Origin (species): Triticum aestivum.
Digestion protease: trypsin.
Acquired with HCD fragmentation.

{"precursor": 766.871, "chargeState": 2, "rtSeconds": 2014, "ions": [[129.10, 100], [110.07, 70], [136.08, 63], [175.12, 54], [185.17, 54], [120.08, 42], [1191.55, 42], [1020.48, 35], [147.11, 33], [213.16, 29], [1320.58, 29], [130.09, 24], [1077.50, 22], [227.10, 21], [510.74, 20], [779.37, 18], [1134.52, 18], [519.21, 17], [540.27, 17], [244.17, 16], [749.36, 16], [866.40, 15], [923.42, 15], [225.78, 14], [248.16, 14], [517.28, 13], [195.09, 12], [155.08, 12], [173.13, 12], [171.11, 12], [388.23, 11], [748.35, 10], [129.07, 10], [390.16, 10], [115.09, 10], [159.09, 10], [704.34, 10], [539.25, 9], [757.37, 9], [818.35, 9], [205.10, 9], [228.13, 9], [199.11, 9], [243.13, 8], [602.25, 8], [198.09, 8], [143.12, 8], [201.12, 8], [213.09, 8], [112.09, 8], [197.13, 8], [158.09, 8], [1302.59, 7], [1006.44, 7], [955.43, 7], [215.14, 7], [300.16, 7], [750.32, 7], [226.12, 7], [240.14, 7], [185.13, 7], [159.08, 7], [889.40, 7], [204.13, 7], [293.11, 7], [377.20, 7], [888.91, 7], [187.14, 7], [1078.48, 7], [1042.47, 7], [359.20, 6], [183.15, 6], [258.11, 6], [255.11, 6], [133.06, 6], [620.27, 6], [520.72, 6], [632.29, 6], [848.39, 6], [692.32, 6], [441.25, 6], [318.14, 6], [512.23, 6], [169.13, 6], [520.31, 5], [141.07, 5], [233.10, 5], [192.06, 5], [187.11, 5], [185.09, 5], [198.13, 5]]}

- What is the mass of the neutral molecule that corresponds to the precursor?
  M = (m/z − 1.00728) × 2 = 1531.727 Da.

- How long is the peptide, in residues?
  Its length is 16 residues.

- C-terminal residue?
  R (arginine).

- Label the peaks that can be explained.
  m/z 112.09: R-17 immonium
m/z 120.08: F immonium
m/z 158.09: y1-17
m/z 175.12: y1
m/z 185.17: a2
m/z 213.16: b2
m/z 300.16: int(LEG)
m/z 388.23: y4
m/z 510.74: y10^2
m/z 517.28: y5
m/z 539.25: y11^2
m/z 632.29: y6
m/z 779.37: y7
m/z 848.39: y8-18
m/z 866.40: y8
m/z 923.42: y9
m/z 1020.48: y10
m/z 1077.50: y11
m/z 1134.52: y12
m/z 1191.55: y13
m/z 1302.59: y14-18
m/z 1320.58: y14

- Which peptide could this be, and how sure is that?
  VLEGGGPGSFDEGGVR
Probability correct: 0.99

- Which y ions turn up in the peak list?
  y1, y4, y5, y6, y7, y8, y9, y10, y11, y12, y13 and y14.

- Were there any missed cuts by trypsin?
  No site was missed.